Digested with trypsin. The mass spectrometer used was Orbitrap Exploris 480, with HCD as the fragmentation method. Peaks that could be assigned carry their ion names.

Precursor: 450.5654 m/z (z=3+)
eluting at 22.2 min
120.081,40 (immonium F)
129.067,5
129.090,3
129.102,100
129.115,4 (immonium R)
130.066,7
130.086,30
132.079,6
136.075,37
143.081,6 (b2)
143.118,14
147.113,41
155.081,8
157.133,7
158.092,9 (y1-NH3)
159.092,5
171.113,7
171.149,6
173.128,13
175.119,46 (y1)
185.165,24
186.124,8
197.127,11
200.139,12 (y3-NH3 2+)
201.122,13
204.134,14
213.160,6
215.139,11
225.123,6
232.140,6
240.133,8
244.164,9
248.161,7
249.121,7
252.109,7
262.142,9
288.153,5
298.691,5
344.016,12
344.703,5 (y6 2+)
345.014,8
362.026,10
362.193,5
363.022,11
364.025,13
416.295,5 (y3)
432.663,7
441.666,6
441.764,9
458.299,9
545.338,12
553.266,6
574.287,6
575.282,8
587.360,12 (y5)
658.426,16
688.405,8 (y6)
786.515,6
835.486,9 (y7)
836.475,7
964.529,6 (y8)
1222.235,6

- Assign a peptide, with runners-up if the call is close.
  AANEEFTGNLKR
Certainty: 99%
Runners-up: none in contention

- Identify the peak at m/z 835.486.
  The peak at m/z 835.486 is assigned to y7, which represents the last 7 residues (FTGNLKR), charge 1+.